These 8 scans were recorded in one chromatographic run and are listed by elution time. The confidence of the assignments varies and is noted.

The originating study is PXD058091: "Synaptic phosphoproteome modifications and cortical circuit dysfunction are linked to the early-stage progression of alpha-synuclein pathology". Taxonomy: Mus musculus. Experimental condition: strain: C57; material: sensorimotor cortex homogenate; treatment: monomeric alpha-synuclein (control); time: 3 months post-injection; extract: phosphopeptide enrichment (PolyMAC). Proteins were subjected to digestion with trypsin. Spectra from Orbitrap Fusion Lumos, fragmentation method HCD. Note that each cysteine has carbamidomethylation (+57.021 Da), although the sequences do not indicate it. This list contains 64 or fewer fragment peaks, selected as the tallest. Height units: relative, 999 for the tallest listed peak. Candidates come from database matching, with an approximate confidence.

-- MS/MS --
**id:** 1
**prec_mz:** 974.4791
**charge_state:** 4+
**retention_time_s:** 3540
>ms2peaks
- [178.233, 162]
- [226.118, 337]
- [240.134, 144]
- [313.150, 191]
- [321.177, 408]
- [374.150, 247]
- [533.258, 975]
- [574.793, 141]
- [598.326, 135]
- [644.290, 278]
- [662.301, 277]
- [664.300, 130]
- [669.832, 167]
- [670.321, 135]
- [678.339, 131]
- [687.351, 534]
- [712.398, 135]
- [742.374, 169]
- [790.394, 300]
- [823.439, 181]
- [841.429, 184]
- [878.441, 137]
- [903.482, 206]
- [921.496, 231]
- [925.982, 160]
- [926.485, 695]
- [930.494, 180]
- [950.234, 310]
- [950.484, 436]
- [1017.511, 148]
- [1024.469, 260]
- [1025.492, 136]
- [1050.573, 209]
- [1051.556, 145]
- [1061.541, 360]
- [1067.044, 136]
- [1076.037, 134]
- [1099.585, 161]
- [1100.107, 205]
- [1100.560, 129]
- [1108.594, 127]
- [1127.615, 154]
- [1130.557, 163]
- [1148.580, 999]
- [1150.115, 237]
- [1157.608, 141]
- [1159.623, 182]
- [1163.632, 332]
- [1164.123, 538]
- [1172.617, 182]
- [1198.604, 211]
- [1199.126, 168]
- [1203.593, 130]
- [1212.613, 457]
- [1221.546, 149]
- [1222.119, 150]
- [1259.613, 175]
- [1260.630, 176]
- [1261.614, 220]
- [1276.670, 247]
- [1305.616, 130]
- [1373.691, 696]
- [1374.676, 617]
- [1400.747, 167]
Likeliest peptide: MNQLLS[Phospho]RTPALS[Phospho]PQRPLTTQQPQSGTLKEPDSSK
Probability: 85%
Competing matches: another sequence or form (15%)
Modified residues: phosphorylation on S6 and phosphorylation on S12 | Order not fixed by the main ion series: M1-Q3, L4-T8, P9-Q14, R15-Q21, P22-Q23, G25-T26, P30-D31, S32-K34
Fragment assignments: PQ internal 226.12 | PQS internal 313.15 | y3 321.18 | b3 374.15 | y5 533.26 | y11++ 574.79 | y6-H2O 644.29 | y6 662.30 | y13-H2O++ 678.34 | y13++ 687.35 | y14-H2O++ 742.37 | y7 790.39 | b15-H3PO4++ 878.44 | y8 903.48 | b8-H3PO4 926.49 | b8 1024.47 | y10 1061.54 | y20++ 1099.59 | y11-H2O 1130.56 | y11 1148.58 | b21-H3PO4++ 1212.61 | y12-NH3 1259.61 | b21++ 1261.61 | y13 1373.69 | b12-H3PO4 1374.68

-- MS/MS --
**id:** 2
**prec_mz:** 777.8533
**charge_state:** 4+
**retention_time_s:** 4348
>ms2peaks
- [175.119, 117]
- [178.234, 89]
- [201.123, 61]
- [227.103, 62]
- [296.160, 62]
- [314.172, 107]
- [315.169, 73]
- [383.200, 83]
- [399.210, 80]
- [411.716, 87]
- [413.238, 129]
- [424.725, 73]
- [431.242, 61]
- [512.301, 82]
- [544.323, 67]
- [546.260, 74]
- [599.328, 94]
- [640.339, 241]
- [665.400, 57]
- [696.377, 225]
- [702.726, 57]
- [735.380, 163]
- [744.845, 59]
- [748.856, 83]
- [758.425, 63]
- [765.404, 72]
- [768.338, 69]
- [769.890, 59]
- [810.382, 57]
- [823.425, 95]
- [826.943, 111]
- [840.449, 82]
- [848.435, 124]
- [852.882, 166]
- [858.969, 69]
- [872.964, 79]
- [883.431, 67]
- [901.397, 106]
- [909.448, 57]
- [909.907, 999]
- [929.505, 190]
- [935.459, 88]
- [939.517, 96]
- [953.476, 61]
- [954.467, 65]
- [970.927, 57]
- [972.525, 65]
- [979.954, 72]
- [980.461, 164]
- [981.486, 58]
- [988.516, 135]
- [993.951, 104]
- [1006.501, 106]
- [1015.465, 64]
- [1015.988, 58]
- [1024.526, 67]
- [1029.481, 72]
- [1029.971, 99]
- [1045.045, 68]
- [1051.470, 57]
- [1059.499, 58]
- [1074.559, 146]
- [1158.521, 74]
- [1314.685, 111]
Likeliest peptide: AT[Phospho]VVVEATEPEPSGSIGNPAASTS[Phospho]PSLSHR
Probability: 25%
Competing matches: ATVVVEATEPEPSGS[Phospho]IGNPAASTS[Phospho]PSLSHR (25%); ATVVVEATEPEPS[Phospho]GSIGNPAASTS[Phospho]PSLSHR (20%); ATVVVEAT[Phospho]EPEPSGSIGNPAASTS[Phospho]PSLSHR (20%)
Too few site-determining ions to place the modification firmly.
Fragment assignments (top candidate): y1 175.12 | y7-H3PO4++ 383.20 | y3 399.21 | y4 512.30 | y5 599.33 | y6 696.38 | y7-H3PO4 765.40 | y9-H3PO4 953.48 | y21-H3PO4++ 1015.99 | y10-H3PO4 1024.53 | y9 1051.47

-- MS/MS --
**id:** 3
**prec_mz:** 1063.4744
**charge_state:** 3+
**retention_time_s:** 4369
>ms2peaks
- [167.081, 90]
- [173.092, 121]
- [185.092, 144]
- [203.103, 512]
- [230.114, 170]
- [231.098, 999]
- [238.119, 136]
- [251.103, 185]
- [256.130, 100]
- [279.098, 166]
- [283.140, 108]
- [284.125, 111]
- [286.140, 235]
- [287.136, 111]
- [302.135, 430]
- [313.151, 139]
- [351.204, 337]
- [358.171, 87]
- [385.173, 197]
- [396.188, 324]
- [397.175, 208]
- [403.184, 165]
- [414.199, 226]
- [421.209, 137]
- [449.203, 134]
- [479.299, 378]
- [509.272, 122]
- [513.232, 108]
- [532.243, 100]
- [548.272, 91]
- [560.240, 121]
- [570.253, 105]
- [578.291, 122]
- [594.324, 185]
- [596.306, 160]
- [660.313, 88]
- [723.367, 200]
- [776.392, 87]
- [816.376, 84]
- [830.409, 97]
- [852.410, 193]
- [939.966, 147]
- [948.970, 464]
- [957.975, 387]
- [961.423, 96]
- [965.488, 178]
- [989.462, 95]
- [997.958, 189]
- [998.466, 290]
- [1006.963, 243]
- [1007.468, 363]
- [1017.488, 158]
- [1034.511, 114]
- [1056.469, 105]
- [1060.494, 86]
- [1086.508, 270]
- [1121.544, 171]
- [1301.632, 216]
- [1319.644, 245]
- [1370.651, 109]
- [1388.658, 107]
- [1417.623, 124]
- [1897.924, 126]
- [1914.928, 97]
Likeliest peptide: TEATQGLDYVPSAGTIS[Phospho]PTSS[Phospho]LEEDKGFK
Probability: 70%
Competing matches: TEATQGLDYVPSAGTIS[Phospho]PTS[Phospho]SLEEDKGFK (10%); TEATQGLDYVPS[Phospho]AGTISPTSS[Phospho]LEEDKGFK (5%); TEATQGLDYVPSAGT[Phospho]ISPTSS[Phospho]LEEDKGFK (5%)
Too few site-determining ions to place the modification firmly.
Fragment assignments (top candidate): PS-H2O internal 167.08 | AT internal 173.09 | PS internal 185.09 | a2 203.10 | TQ internal 230.11 | b2 231.10 | PSA-H2O internal 238.12 | DY-CO internal 251.10 | PSA internal 256.13 | DY internal 279.10 | b3-H2O 284.13 | GLD internal 286.14 | TQG internal 287.14 | b3 302.14 | PSAG internal 313.15 | y3 351.20 | ATQG internal 358.17 | b4-H2O 385.17 | b4 403.18 | QGLD internal 414.20 | GLDY internal 449.20 | y4 479.30 | b5-H2O 513.23 | b6-H2O 570.25 | y5 594.32 | y6 723.37 | b8 816.38 | y7 852.41 | b9-H2O 961.42 | y8 965.49 | y19-H3PO4++ 1006.96 | y19-H3PO4++ 13C 1007.47 | y9-H3PO4 1034.51 | b10-H2O 1060.49 | y10-H3PO4 1121.54 | y12-H3PO4 1319.64 | y12 1417.62

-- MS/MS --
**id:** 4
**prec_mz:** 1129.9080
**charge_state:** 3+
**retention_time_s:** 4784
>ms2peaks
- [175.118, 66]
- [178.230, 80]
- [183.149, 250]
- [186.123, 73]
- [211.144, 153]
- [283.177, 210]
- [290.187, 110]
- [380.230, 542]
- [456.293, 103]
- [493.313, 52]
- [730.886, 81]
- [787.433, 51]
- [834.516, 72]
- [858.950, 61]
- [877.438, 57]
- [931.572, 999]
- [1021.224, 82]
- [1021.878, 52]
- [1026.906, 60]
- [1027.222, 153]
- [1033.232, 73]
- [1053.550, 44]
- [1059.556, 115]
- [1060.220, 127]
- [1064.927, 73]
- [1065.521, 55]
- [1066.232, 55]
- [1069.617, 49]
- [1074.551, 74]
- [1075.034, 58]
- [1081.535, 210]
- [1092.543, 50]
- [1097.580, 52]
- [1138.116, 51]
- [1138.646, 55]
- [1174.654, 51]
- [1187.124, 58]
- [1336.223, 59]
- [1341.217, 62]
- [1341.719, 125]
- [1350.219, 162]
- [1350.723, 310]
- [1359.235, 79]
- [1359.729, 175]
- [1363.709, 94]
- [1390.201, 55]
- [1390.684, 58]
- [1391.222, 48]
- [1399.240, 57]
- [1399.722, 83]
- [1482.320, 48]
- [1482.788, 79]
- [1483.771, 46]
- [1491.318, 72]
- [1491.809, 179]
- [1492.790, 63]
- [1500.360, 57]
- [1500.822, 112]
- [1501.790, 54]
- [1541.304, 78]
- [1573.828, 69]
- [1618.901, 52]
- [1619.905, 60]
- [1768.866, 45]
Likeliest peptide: LPPGKPGVGDVSRPFS[Phospho]PPIHSSS[Phospho]PPPIAPLAR
Probability: 45%
Competing matches: LPPGKPGVGDVSRPFS[Phospho]PPIHS[Phospho]SSPPPIAPLAR (25%); LPPGKPGVGDVSRPFS[Phospho]PPIHSS[Phospho]SPPPIAPLAR (10%); LPPGKPGVGDVS[Phospho]RPFSPPIHSSS[Phospho]PPPIAPLAR (5%); another sequence or form (15%)
Too few site-determining ions to place the modification firmly.
Fragment assignments (top candidate): y1 175.12 | a2 183.15 | b2 211.14 | PGK internal 283.18 | b3-H2O 290.19 | PPGK internal 380.23 | y4 456.29 | b5 493.31 | b16-H3PO4++ 787.43 | y8 834.52 | y16++ 858.95 | y9 931.57 | y10-NH3 1081.54 | y12-H3PO4 1174.65 | y26-H2O++ 1390.68 | b16-H3PO4 1573.83 | y16-H3PO4 1618.90 | y16-H3PO4 13C 1619.91 | b17 1768.87

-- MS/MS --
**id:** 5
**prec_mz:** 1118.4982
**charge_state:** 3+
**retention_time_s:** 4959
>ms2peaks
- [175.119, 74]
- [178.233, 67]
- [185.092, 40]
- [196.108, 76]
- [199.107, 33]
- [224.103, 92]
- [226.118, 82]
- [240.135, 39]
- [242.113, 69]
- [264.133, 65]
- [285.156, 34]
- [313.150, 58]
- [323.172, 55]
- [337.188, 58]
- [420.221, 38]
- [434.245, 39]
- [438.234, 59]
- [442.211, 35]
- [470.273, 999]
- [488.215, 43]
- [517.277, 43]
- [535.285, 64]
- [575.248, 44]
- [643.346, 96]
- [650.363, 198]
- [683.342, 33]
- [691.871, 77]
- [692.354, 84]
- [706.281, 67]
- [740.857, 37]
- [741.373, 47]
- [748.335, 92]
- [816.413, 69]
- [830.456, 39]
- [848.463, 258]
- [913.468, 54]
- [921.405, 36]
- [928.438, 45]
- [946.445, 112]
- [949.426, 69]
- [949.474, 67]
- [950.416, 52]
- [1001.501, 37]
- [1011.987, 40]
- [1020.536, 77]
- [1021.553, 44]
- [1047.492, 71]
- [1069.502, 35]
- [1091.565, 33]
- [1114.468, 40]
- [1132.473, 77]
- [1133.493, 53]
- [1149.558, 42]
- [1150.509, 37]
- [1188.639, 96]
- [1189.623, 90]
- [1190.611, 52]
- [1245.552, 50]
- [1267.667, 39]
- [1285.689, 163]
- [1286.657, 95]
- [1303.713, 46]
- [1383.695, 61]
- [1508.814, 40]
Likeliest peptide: SPGAFDMSGVGGSLAESVGS[Phospho]PPPAATPTPT[Phospho]PPTR
Probability: 30%
Competing matches: SPGAFDMS[Phospho]GVGGSLAESVGSPPPAATPTPT[Phospho]PPTR (25%); SPGAFDMSGVGGS[Phospho]LAESVGSPPPAATPTPT[Phospho]PPTR (20%); SPGAFDMSGVGGSLAES[Phospho]VGSPPPAATPTPT[Phospho]PPTR (15%)
Too few site-determining ions to place the modification firmly.
Fragment assignments (top candidate): y1 175.12 | b2 185.09 | TP internal 199.11 | b3-H2O 224.10 | PGA internal 226.12 | PAA internal 240.14 | b3 242.11 | a4 285.16 | b4 313.15 | PPAA internal 337.19 | PPAAT internal 438.23 | b5-H2O 442.21 | y4 470.27 | PGAFD internal 488.22 | PPPAAT internal 535.29 | b6 575.25 | y13-H3PO4++ 643.35 | y6-H3PO4 650.36 | y13-H2O++ 683.34 | y14-H3PO4++ 691.87 | b7 706.28 | y14++ 740.86 | y6 748.34 | y8-H3PO4 848.46 | y8-H2O 928.44 | y8 946.45 | b10 949.43 | y10-H3PO4 1020.54 | y9 1047.49 | y11-H3PO4 1091.57 | b13-H2O 1132.47 | y12-H3PO4 1188.64 | b14-H2O 1245.55 | y13-H3PO4 1285.69

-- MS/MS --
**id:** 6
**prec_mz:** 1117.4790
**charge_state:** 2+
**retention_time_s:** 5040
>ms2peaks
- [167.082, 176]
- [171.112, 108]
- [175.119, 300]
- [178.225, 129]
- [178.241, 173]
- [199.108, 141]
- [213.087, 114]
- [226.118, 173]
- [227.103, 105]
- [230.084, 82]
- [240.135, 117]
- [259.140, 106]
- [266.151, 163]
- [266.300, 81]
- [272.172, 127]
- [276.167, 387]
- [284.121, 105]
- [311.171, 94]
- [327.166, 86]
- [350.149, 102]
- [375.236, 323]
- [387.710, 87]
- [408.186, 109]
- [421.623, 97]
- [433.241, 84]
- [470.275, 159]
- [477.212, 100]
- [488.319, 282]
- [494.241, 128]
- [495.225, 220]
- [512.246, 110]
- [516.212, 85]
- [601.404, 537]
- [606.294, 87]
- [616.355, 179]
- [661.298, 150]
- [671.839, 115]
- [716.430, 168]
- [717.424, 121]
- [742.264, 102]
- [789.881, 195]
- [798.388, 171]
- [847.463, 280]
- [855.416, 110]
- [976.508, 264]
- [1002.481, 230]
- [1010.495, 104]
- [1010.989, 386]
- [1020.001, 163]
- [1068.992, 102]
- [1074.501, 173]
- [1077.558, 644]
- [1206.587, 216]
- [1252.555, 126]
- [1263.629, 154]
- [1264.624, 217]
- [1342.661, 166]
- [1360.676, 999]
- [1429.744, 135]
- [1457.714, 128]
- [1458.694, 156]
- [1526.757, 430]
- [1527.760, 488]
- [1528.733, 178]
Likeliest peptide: QSLNS[Phospho]PS[Phospho]PGETEMDLLVTR
Probability: 85%
Competing matches: QS[Phospho]LNSPS[Phospho]PGETEMDLLVTR (15%)
Too few site-determining ions to place the modification firmly.
Modified residues: phosphorylation on S5 and phosphorylation on S7 | Order not fixed by the main ion series: Q1-S7
Fragment assignments (top candidate): y1 175.12 | y2-NH3 259.14 | y2 276.17 | b3-H2O 311.17 | y3 375.24 | y4 488.32 | b5-H3PO4 512.25 | y5 601.40 | y12-H2O++ 671.84 | y6 716.43 | y7 847.46 | y8 976.51 | y9 1077.56 | y10 1206.59 | y11 1263.63 | y11 13C 1264.62 | y12-H2O 1342.66 | y12 1360.68 | y14-H3PO4 1526.76 | y14-H3PO4 13C 1527.76

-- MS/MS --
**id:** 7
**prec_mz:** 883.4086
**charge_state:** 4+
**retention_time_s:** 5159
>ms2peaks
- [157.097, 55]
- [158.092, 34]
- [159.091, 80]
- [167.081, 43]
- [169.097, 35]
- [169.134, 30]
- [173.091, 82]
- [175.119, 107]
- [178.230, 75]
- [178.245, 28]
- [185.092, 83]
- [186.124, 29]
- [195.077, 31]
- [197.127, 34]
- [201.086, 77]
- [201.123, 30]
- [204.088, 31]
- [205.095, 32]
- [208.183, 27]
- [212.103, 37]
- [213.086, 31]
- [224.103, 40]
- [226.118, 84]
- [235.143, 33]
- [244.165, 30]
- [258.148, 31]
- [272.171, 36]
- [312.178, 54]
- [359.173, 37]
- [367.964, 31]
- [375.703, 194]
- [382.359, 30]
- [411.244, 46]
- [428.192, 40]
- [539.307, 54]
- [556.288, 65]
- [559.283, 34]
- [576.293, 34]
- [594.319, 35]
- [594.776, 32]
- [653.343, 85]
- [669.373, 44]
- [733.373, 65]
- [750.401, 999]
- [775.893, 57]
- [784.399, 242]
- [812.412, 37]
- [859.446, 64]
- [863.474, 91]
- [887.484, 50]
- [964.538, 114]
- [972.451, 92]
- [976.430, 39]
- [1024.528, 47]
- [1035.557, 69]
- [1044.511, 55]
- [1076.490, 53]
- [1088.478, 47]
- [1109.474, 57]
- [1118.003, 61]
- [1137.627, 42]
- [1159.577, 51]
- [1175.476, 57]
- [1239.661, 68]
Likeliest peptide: SPWGKLDPYDS[Phospho]SEDDKEYVGFATLPNQVHR
Probability: 45%
Competing matches: SPWGKLDPYDSS[Phospho]EDDKEYVGFATLPNQVHR (40%); SPWGKLDPYDSSEDDKEY[Phospho]VGFATLPNQVHR (10%)
Too few site-determining ions to place the modification firmly.
Fragment assignments (top candidate): a2 157.10 | y1-NH3 158.09 | W immonium 159.09 | b2-H2O 167.08 | AT internal 173.09 | y1 175.12 | b2 185.09 | GK internal 186.12 | GF internal 205.10 | PN internal 212.10 | DP internal 213.09 | y2 312.18 | y6++ 375.70 | y3 411.24 | b4 428.19 | y4 539.31 | b5 556.29 | PNQVH internal 576.29 | y5 653.34 | b6 669.37 | y6-NH3 733.37 | y6 750.40 | b7 784.40 | y7 863.47 | y8 964.54 | y9 1035.56 | b9 1044.51 | y11 1239.66

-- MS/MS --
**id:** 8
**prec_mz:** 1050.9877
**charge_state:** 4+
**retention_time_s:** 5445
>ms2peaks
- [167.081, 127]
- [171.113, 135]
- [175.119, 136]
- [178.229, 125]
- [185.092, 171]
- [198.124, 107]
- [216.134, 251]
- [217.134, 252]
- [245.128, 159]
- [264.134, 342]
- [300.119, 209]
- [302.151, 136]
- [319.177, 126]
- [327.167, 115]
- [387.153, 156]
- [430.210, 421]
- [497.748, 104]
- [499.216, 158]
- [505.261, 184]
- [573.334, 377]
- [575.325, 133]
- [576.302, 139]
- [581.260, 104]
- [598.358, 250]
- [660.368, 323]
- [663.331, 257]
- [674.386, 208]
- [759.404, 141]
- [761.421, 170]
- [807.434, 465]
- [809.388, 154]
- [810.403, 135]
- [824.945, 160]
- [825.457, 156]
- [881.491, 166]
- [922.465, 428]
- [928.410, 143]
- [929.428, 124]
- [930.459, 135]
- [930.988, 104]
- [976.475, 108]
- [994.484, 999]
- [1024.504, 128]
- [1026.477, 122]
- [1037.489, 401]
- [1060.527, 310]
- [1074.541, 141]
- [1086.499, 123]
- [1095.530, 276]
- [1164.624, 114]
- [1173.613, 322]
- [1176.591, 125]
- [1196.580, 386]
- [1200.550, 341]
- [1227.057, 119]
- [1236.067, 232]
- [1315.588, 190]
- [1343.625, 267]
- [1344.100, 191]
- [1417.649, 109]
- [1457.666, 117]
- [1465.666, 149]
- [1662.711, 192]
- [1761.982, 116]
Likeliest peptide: VKEFGISPSDIPFSQGGGSRPDLS[Phospho]PSYDYDDFSPSITR
Probability: 65%
Competing matches: VKEFGISPSDIPFSQGGGS[Phospho]RPDLSPSYDYDDFSPSITR (15%); another sequence or form (20%)
Too few site-determining ions to place the modification firmly.
Fragment assignments (top candidate): y1 175.12 | PSD internal 300.12 | SPSD internal 387.15 | y5 573.33 | y6 660.37 | b6 674.39 | b7 761.42 | y7 807.43 | y8 922.47 | y9 1037.49 | b10 1060.53 | b11 1173.61 | y10 1200.55 | y23-H3PO4++ 1236.07 | y11 1315.59 | y27-H3PO4++ 1465.67 | y14 1662.71